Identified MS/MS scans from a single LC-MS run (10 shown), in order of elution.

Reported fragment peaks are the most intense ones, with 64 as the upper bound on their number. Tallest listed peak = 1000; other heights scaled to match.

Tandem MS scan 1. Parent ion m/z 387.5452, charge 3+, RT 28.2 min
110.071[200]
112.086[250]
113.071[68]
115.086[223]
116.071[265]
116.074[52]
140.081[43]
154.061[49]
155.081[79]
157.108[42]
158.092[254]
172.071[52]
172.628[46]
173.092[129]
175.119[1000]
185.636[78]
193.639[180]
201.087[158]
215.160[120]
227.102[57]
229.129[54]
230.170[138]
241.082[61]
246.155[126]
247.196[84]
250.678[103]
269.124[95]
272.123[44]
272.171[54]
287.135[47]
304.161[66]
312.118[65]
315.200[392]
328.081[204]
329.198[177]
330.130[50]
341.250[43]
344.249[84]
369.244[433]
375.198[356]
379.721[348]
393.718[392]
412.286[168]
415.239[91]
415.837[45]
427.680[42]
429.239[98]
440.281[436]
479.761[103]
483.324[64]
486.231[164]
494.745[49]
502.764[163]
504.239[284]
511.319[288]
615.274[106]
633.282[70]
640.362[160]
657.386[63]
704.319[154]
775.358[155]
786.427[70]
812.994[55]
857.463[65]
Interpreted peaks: 112.09: immonium R-NH3 | 157.11: y1-H2O | 158.09: y1-NH3 | 173.09: int(AE-CO) | 175.12: y1 | 193.64: b1^2+ | 201.09: int(AE) | 230.17: whole tag | 272.12: int(AAE) | 287.14: y2-NH3 | 304.16: y2 | 312.12: int(AEE-H2O) | 329.20: b4^2+ | 330.13: int(AEE) | 375.20: y3 | 393.72: b5^2+ | 429.24: b6^2+ | 440.28: b2-NH3 | 486.23: y4-H2O | 504.24: y4 | 511.32: b3-NH3 | 615.27: y5-H2O | 633.28: y5 | 640.36: b4-NH3 | 657.39: b4 | 704.32: y6 | 775.36: y7 | 786.43: b5 | 857.46: b6
Call: [+229.1629]-RAAEEAER
ID confidence: almost certain
Elemental formula: C44[13C]4H82N15[15N]O17; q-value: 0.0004; Organism: Homo sapiens

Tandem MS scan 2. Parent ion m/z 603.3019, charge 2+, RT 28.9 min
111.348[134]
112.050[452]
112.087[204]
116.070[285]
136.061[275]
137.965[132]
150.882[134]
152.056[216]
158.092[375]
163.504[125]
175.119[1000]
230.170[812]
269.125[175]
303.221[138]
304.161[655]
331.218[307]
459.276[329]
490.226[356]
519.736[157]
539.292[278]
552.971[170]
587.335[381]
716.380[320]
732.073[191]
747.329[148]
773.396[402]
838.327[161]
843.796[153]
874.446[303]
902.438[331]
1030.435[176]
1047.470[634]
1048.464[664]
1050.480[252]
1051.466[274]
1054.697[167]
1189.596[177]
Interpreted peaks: 112.09: immonium R-NH3 | 158.09: y1-NH3 | 175.12: y1 | 230.17: whole tag | 303.22: a1 | 304.16: y2 | 331.22: b1 | 459.28: b2 | 490.23: y4 | 587.34: b3 | 716.38: b4 | 747.33: y6 | 773.40: b5 | 874.45: a6 | 902.44: b6
Call: [+229.1629]-TQQEGEER
ID confidence: almost certain
Elemental formula: C45[13C]4H81N14[15N]O20; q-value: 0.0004; Organism: Homo sapiens

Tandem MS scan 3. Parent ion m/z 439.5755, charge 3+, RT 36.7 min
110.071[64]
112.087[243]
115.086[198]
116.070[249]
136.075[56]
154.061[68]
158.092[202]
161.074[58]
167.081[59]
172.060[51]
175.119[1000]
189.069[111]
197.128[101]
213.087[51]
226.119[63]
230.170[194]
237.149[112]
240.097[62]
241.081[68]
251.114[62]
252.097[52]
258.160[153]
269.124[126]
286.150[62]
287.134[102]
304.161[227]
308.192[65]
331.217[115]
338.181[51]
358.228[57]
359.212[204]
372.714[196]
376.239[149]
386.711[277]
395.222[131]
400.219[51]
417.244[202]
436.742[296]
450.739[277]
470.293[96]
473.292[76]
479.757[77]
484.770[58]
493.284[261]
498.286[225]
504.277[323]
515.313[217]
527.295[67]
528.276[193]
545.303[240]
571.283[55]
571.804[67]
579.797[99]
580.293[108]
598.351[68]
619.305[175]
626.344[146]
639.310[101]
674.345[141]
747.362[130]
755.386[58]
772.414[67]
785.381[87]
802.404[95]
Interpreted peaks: 112.09: immonium R-NH3 | 158.09: y1-NH3 | 175.12: y1 | 230.17: whole tag | 258.16: b2^2+ | 286.15: y2-H2O | 287.13: y2-NH3 | 304.16: y2 | 331.22: a1 | 359.21: b1 | 386.71: b4^2+ | 400.22: y3-NH3 | 417.24: y3 | 450.74: b5^2+ | 479.76: y7^2+ | 498.29: b2-NH3 | 515.31: b2 | 527.30: y4-H2O | 528.28: y4-NH3 | 545.30: y4 | 571.80: b7^2+ | 626.34: b3-NH3 | 674.35: y5 | 755.39: b4-NH3 | 772.41: b4 | 785.38: y6-NH3 | 802.40: y6
Call: [+229.1629]-ERQEQLER
ID confidence: almost certain
Elemental formula: C51[13C]4H94N17[15N]O19; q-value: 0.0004; Organism: Homo sapiens

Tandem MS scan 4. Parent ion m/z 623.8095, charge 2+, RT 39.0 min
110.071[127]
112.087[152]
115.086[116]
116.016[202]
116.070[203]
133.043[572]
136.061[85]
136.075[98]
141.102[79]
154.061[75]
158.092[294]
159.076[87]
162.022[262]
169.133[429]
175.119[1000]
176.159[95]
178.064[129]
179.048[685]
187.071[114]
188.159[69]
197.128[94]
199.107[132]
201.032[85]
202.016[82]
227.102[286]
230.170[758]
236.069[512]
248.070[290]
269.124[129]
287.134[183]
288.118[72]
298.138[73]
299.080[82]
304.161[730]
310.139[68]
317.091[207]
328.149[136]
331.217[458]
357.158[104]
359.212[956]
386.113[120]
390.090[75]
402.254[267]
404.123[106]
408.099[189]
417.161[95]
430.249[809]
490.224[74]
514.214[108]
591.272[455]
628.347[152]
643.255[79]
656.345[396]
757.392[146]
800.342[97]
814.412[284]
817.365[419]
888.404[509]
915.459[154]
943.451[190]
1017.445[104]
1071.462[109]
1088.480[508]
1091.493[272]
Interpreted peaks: 112.09: immonium R-NH3 | 158.09: y1-NH3 | 159.08: int(TG) | 175.12: y1 | 187.07: int(GE) | 199.11: int(PE-CO) | 227.10: int(PE) | 230.17: whole tag | 287.13: y2-NH3 | 288.12: int(ETG) | 298.14: int(APE) | 304.16: y2 | 310.14: int(PET-H2O) | 328.15: int(PET) | 331.22: a1 | 359.21: b1 | 402.25: a2 | 417.16: int(ETGE) | 430.25: b2 | 490.22: y4 | 514.21: int(PETGE) | 591.27: y5 | 628.35: a4 | 643.26: int(PETGEE) | 656.35: b4 | 757.39: b5 | 800.34: y7-NH3 | 814.41: b6 | 817.37: y7 | 888.40: y8 | 915.46: a7 | 943.45: b7
Call: [+229.1629]-EAPETGEER
ID confidence: almost certain
Elemental formula: C48[13C]4H84N13[15N]O21; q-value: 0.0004; Organism: Homo sapiens

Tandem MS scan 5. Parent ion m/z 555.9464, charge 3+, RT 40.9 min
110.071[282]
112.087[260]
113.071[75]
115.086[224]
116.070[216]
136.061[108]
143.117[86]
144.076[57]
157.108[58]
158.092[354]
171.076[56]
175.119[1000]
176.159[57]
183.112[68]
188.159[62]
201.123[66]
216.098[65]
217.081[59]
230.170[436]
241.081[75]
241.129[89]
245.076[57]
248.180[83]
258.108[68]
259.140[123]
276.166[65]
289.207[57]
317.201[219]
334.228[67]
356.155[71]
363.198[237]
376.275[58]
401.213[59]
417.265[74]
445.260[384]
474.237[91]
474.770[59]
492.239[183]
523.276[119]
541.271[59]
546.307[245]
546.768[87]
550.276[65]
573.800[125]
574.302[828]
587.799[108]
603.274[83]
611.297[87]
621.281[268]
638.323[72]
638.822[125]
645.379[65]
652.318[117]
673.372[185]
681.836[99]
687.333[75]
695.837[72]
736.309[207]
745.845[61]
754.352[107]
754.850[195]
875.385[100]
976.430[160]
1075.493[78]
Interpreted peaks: 112.09: immonium R-NH3 | 157.11: y1-H2O | 158.09: y1-NH3 | 175.12: y1 | 183.11: int(VT-H2O) | 201.12: int(VT) | 217.08: int(ES) | 230.17: whole tag | 245.08: int(DE) | 258.11: int(QE) | 259.14: y2-NH3 | 276.17: y2 | 289.21: a1 | 317.20: b1 | 363.20: y3 | 417.27: a2 | 445.26: b2 | 492.24: y4 | 523.28: b7^2+ | 546.31: a3 | 546.77: y9^2+ | 574.30: b3 | 587.80: b8^2+ | 603.27: y5-H2O | 621.28: y5 | 645.38: a4 | 652.32: b9^2+ | 673.37: b4 | 695.84: b10^2+ | 736.31: y6 | 875.39: y7-NH3 | 976.43: y8-NH3 | 1075.49: y9-NH3
Call: [+229.1629]-SQEVTRDEESTR
ID confidence: almost certain
Elemental formula: C63[13C]4H113N20[15N]O28; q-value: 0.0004; Organism: Homo sapiens

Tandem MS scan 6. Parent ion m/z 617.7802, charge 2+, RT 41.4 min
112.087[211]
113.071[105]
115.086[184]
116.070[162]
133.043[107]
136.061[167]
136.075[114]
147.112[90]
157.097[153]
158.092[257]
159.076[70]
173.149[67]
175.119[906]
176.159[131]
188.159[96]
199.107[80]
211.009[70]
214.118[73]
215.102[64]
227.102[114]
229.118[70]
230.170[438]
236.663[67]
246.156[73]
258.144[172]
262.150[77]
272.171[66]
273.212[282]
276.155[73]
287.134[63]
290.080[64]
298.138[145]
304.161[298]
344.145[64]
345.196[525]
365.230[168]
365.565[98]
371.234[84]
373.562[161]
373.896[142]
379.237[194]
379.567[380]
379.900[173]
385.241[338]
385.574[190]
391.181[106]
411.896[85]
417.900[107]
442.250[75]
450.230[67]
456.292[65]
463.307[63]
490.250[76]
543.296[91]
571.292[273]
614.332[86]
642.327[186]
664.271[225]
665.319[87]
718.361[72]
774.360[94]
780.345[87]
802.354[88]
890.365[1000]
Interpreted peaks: 112.09: immonium R-NH3 | 133.04: immonium C(cam) | 158.09: y1-NH3 | 175.12: y1 | 230.17: whole tag | 287.13: y2-NH3 | 298.14: int(PEA) | 304.16: y2 | 345.20: b1 | 442.25: b2 | 543.30: a3 | 571.29: b3 | 614.33: a4 | 642.33: b4 | 664.27: y5 | 774.36: a5 | 802.35: b5 | 890.37: y7
Call: [+229.1629]-DPEAC[+57.0215]EER
ID confidence: almost certain
Elemental formula: C46[13C]4H80N13[15N]O20S; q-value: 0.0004; Organism: Homo sapiens

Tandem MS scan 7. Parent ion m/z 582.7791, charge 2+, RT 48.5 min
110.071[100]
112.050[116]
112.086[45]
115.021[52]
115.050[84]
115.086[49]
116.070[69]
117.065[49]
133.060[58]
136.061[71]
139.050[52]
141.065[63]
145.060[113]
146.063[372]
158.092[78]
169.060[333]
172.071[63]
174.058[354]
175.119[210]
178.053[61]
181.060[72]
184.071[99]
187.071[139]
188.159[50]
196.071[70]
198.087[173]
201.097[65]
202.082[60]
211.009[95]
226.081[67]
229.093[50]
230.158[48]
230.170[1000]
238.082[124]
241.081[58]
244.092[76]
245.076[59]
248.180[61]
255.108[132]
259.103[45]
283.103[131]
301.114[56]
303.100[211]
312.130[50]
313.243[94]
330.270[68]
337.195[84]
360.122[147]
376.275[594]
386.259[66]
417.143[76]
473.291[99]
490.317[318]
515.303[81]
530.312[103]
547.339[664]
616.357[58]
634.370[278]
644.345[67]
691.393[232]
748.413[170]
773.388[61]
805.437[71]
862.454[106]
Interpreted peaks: 115.05: int(GG) | 117.07: int(GS-CO) | 145.06: int(GS) | 146.06: a1 | 169.06: int(EG-H2O) | 172.07: int(GN) | 174.06: b1 | 184.07: int(GGS-H2O) | 187.07: int(EG) | 202.08: int(GGS) | 226.08: int(EGG-H2O) | 229.09: int(GGGG) | 230.17: whole tag | 244.09: int(EGG) | 259.10: int(SGN) | 301.11: int(EGGG) | 303.10: b2 | 337.20: y5-H2O^2+ | 360.12: b3 | 376.28: y1 | 417.14: b4 | 473.29: y2-NH3 | 490.32: y2 | 530.31: y3-NH3 | 547.34: y3 | 616.36: y4-H2O | 634.37: y4 | 691.39: y5 | 748.41: y6 | 805.44: y7 | 862.45: y8
Call: [+42.0106]-MEGGGGSGNK[+229.1629]
ID confidence: almost certain
Elemental formula: C43[13C]4H78N13[15N]O18S; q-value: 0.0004; Organism: Homo sapiens

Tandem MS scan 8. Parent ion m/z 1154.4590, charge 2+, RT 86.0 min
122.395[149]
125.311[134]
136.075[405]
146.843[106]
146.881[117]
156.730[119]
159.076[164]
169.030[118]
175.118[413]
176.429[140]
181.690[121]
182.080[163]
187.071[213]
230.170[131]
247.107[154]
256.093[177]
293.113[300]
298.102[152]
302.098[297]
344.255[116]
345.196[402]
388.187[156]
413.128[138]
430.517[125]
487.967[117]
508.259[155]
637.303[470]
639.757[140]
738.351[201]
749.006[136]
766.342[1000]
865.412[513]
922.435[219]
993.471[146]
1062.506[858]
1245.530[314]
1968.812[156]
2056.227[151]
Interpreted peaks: 136.08: immonium Y | 159.08: int(SA) | 182.08: y1 | 187.07: int(AD) | 230.17: whole tag | 293.11: y2-H2O | 302.10: int(DGE) | 345.20: b1 | 508.26: b2 | 637.30: b3 | 738.35: a4 | 766.34: b4 | 865.41: b5 | 922.44: b6 | 993.47: b7
Call: [+229.1629]-DYEEVGADSADGEDEGEEY
ID confidence: highly likely
Elemental formula: C92[13C]4H135N20[15N]O45; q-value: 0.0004; Organism: Homo sapiens

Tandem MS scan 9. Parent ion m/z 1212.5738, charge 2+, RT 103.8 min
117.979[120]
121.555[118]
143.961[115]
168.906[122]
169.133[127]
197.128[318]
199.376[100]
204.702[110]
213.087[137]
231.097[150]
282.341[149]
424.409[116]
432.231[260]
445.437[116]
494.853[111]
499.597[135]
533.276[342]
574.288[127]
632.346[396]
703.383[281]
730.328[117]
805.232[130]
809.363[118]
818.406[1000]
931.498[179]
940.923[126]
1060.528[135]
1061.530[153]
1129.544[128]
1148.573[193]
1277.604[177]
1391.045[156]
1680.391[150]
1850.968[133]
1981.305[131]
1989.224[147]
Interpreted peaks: 169.13: int(PV-CO) | 197.13: int(PV) | 213.09: int(TE-H2O) | 231.10: int(TE) | 432.23: b2 | 533.28: b3 | 632.35: b4 | 703.38: b5 | 818.41: b6 | 931.50: b7 | 1060.53: b8 | 1061.53: b8 isotope | 1129.54: b9-H2O
Call: [+229.1629]-SDTVADIESEPVVESTETEGT
ID confidence: highly likely
Elemental formula: C97[13C]4H163N22[15N]O45; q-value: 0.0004; Organism: Homo sapiens

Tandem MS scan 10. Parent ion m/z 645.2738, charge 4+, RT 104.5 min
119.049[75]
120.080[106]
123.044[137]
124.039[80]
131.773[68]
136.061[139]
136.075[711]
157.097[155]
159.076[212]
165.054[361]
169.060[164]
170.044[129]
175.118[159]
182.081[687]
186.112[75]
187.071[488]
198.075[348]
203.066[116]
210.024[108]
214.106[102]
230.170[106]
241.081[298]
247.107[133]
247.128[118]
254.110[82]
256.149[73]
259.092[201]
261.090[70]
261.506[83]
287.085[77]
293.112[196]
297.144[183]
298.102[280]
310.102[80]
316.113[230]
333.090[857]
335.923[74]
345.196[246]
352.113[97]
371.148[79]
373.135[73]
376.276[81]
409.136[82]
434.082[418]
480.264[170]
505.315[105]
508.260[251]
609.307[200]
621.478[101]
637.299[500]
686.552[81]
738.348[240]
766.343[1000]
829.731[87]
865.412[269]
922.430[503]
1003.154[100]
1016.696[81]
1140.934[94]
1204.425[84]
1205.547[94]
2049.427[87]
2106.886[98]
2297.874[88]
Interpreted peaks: 136.08: immonium Y | 182.08: y1 | 230.17: whole tag | 293.11: y2-H2O | 298.10: int(EGE-H2O) | 316.11: int(EGE) | 345.20: b1 | 373.14: int(EGEG) | 480.26: a2 | 508.26: b2 | 609.31: a3 | 637.30: b3 | 738.35: a4 | 766.34: b4 | 865.41: b5 | 922.43: b6 | 1205.55: b9-H2O
Call: [+229.1629]-DYEEVGVDSVEGEGEEEGEEY
ID confidence: highly likely
Elemental formula: C105[13C]4H157N22[15N]O49; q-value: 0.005

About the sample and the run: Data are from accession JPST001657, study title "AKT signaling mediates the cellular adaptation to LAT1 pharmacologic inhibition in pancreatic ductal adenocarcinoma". Organism(s): Homo sapiens. Sample conditions: strain: MIA PaCa-2; material: cells. The protein sample was treated with trypsin for digestion. Measurements were performed with Q Exactive as the instrument.